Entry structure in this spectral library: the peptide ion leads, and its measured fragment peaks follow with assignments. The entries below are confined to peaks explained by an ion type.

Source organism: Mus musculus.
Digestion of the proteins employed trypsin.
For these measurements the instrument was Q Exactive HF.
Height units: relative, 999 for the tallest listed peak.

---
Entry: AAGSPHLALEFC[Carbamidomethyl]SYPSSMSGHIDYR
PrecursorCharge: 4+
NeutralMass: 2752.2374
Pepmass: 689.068
peak_list:
- {mz: 115.087, intensity: 182, label: "a2"}
- {mz: 120.081, intensity: 837, label: "imm F"}
- {mz: 133.043, intensity: 320, label: "imm C(cam)"}
- {mz: 136.076, intensity: 455, label: "imm Y"}
- {mz: 143.081, intensity: 218, label: "b2"}
- {mz: 175.119, intensity: 66, label: "y1"}
- {mz: 185.092, intensity: 77, label: "int SP"}
- {mz: 200.103, intensity: 63, label: "b3"}
- {mz: 248.069, intensity: 80, label: "int C[Carbamidomethyl]S"}
- {mz: 308.106, intensity: 68, label: "int FC[Carbamidomethyl]"}
- {mz: 338.182, intensity: 999, label: "y2"}
- {mz: 453.209, intensity: 65, label: "y3"}
- {mz: 576.758, intensity: 99, label: "y10(2+)"}
- {mz: 625.285, intensity: 667, label: "y11(2+)"}
- {mz: 706.816, intensity: 72, label: "y12(2+)"}
- {mz: 760.371, intensity: 65, label: "y6"}
- {mz: 818.447, intensity: 73, label: "b9"}
- {mz: 847.403, intensity: 230, label: "y7"}
- {mz: 947.500, intensity: 417, label: "b10"}
- {mz: 978.452, intensity: 88, label: "y8"}
- {mz: 1065.473, intensity: 67, label: "y9"}
- {mz: 1152.519, intensity: 166, label: "y10"}
- {mz: 1249.566, intensity: 379, label: "y11"}
Confidence: very strong

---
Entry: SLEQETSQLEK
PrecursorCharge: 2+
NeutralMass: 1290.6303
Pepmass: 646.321
peak_list:
- {mz: 101.071, intensity: 98, label: "imm Q"}
- {mz: 102.055, intensity: 90, label: "imm E"}
- {mz: 129.102, intensity: 84, label: "y1-H2O"}
- {mz: 130.086, intensity: 52, label: "y1-NH3"}
- {mz: 147.113, intensity: 140, label: "y1"}
- {mz: 173.128, intensity: 999, label: "a2"}
- {mz: 201.123, intensity: 449, label: "b2"}
- {mz: 215.139, intensity: 26, label: "int LE-CO"}
- {mz: 216.097, intensity: 28, label: "int SQ"}
- {mz: 240.098, intensity: 156, label: "int EQ-H2O"}
- {mz: 243.135, intensity: 22, label: "int LE"}
- {mz: 258.109, intensity: 79, label: "int EQ"}
- {mz: 258.145, intensity: 29, label: "y2-H2O"}
- {mz: 276.155, intensity: 74, label: "y2"}
- {mz: 330.166, intensity: 81, label: "b3"}
- {mz: 389.240, intensity: 113, label: "y3"}
- {mz: 430.228, intensity: 17, label: "int TSQL"}
- {mz: 472.738, intensity: 51, label: "y8-H2O(2+)"}
- {mz: 517.297, intensity: 31, label: "y4"}
- {mz: 537.750, intensity: 27, label: "y9-NH3(2+)"}
- {mz: 604.330, intensity: 157, label: "y5"}
- {mz: 705.376, intensity: 279, label: "y6"}
- {mz: 816.405, intensity: 28, label: "y7-H2O"}
- {mz: 834.418, intensity: 251, label: "y7"}
- {mz: 944.464, intensity: 28, label: "y8-H2O"}
- {mz: 945.456, intensity: 135, label: "y8-NH3"}
- {mz: 962.480, intensity: 201, label: "y8"}
- {mz: 1073.505, intensity: 71, label: "y9-H2O"}
- {mz: 1091.520, intensity: 294, label: "y9"}
Confidence: very strong

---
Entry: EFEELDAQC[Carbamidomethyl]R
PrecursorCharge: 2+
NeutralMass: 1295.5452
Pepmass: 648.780
peak_list:
- {mz: 102.055, intensity: 691, label: "a1"}
- {mz: 120.081, intensity: 281, label: "imm F"}
- {mz: 175.119, intensity: 594, label: "y1"}
- {mz: 241.081, intensity: 394, label: "int EE-H2O"}
- {mz: 249.123, intensity: 999, label: "a2"}
- {mz: 259.092, intensity: 817, label: "int EE"}
- {mz: 259.107, intensity: 275, label: "b2-H2O"}
- {mz: 277.117, intensity: 216, label: "b2"}
- {mz: 335.149, intensity: 290, label: "y2"}
- {mz: 388.149, intensity: 327, label: "b3-H2O"}
- {mz: 534.244, intensity: 968, label: "y4"}
- {mz: 762.356, intensity: 810, label: "y6"}
- {mz: 891.398, intensity: 362, label: "y7"}
- {mz: 1020.435, intensity: 350, label: "y8"}
Confidence: very strong

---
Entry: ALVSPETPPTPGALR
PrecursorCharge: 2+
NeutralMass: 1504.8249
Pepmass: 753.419
peak_list:
- {mz: 157.134, intensity: 196, label: "a2"}
- {mz: 175.119, intensity: 41, label: "y1"}
- {mz: 185.092, intensity: 70, label: "int SP"}
- {mz: 185.128, intensity: 443, label: "b2"}
- {mz: 187.108, intensity: 200, label: "int VS"}
- {mz: 199.107, intensity: 97, label: "int TP"}
- {mz: 227.102, intensity: 240, label: "int PE"}
- {mz: 284.196, intensity: 189, label: "b3"}
- {mz: 310.139, intensity: 70, label: "int PET-H2O"}
- {mz: 314.134, intensity: 82, label: "int SPE"}
- {mz: 328.150, intensity: 236, label: "int PET"}
- {mz: 353.218, intensity: 35, label: "b4-H2O"}
- {mz: 371.228, intensity: 148, label: "b4"}
- {mz: 404.737, intensity: 415, label: "y8(2+)"}
- {mz: 415.181, intensity: 84, label: "int SPET"}
- {mz: 455.262, intensity: 34, label: "y9(2+)"}
- {mz: 513.312, intensity: 116, label: "y5"}
- {mz: 559.303, intensity: 75, label: "y11-H2O(2+)"}
- {mz: 568.310, intensity: 229, label: "y11(2+)"}
- {mz: 602.819, intensity: 33, label: "y12-H2O(2+)"}
- {mz: 611.825, intensity: 61, label: "y12(2+)"}
- {mz: 711.414, intensity: 143, label: "y7"}
- {mz: 808.467, intensity: 999, label: "y8"}
- {mz: 909.514, intensity: 214, label: "y9"}
- {mz: 1038.550, intensity: 70, label: "y10"}
- {mz: 1135.610, intensity: 769, label: "y11"}
- {mz: 1222.644, intensity: 292, label: "y12"}
- {mz: 1321.699, intensity: 34, label: "y13"}
Confidence: very strong

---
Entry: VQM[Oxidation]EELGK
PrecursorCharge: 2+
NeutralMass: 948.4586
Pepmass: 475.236
peak_list:
- {mz: 101.108, intensity: 28, label: "imm K"}
- {mz: 102.055, intensity: 29, label: "imm E"}
- {mz: 129.102, intensity: 250, label: "y1-H2O"}
- {mz: 130.086, intensity: 89, label: "y1-NH3"}
- {mz: 147.113, intensity: 235, label: "y1"}
- {mz: 171.113, intensity: 27, label: "int LG"}
- {mz: 186.124, intensity: 91, label: "y2-H2O"}
- {mz: 187.108, intensity: 33, label: "y2-NH3"}
- {mz: 200.140, intensity: 87, label: "a2"}
- {mz: 204.134, intensity: 675, label: "y2"}
- {mz: 211.108, intensity: 372, label: "b2-NH3"}
- {mz: 228.134, intensity: 555, label: "b2"}
- {mz: 259.075, intensity: 227, label: "int M[Oxidation]E-H2O"}
- {mz: 259.093, intensity: 70, label: "int EE"}
- {mz: 276.101, intensity: 30, label: "int QM[Oxidation]"}
- {mz: 277.085, intensity: 130, label: "int M[Oxidation]E"}
- {mz: 317.218, intensity: 491, label: "y3"}
- {mz: 375.169, intensity: 32, label: "b3"}
- {mz: 388.117, intensity: 94, label: "int M[Oxidation]EE-H2O"}
- {mz: 393.702, intensity: 38, label: "y7-CH4SO(2+)"}
- {mz: 406.128, intensity: 221, label: "int M[Oxidation]EE"}
- {mz: 416.697, intensity: 697, label: "y7-H2O(2+)"}
- {mz: 425.700, intensity: 125, label: "y7(2+)"}
- {mz: 428.250, intensity: 116, label: "y4-H2O"}
- {mz: 443.238, intensity: 76, label: "precursor-CH4SO(2+)"}
- {mz: 446.260, intensity: 160, label: "y4"}
- {mz: 504.214, intensity: 28, label: "b4"}
- {mz: 519.210, intensity: 70, label: "int M[Oxidation]EEL"}
- {mz: 557.292, intensity: 103, label: "y5-H2O"}
- {mz: 575.304, intensity: 362, label: "y5"}
- {mz: 633.252, intensity: 32, label: "b5"}
- {mz: 658.340, intensity: 579, label: "y6-CH4SO"}
- {mz: 704.333, intensity: 27, label: "y6-H2O"}
- {mz: 722.338, intensity: 999, label: "y6"}
- {mz: 786.399, intensity: 103, label: "y7-CH4SO"}
- {mz: 832.383, intensity: 66, label: "y7-H2O"}
- {mz: 833.372, intensity: 341, label: "y7-NH3"}
- {mz: 850.398, intensity: 216, label: "y7"}
Confidence: very strong